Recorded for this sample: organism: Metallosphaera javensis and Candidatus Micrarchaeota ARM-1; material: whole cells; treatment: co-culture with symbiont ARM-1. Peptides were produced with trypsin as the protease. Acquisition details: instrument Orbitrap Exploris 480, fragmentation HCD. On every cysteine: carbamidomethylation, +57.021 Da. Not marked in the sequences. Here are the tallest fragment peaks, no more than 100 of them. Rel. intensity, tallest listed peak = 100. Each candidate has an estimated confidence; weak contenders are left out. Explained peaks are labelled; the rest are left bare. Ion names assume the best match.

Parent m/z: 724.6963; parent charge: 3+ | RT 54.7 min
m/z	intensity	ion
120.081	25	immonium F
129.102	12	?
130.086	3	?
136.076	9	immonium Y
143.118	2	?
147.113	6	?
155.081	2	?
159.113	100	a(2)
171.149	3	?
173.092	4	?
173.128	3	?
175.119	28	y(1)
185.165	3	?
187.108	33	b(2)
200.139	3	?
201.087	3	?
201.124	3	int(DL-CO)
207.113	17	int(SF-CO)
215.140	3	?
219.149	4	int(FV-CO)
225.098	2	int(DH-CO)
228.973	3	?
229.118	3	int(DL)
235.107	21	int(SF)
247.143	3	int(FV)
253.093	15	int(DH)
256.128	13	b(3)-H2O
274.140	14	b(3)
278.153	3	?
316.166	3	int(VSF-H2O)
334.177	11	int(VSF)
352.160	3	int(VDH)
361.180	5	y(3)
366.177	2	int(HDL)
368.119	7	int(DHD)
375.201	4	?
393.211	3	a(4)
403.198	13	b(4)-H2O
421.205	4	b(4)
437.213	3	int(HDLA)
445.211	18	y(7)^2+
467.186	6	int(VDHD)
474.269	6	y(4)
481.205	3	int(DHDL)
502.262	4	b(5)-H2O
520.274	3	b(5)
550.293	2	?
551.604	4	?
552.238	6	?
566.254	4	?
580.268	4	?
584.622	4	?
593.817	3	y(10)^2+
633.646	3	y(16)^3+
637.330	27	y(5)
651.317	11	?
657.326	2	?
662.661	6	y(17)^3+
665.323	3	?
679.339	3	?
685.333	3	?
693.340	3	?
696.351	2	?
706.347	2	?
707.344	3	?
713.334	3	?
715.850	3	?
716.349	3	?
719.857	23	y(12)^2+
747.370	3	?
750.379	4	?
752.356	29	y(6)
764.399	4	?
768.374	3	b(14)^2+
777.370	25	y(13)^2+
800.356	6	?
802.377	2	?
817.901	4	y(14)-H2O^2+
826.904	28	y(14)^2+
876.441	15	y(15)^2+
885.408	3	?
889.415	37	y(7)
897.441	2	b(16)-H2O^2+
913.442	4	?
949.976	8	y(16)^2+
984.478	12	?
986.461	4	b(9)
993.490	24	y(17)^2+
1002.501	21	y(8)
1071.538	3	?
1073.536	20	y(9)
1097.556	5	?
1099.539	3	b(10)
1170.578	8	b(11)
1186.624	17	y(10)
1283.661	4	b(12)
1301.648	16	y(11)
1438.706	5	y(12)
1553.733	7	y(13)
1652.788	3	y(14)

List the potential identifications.
SVSFVVDHDLAIHDYIADR (prob. 0.99)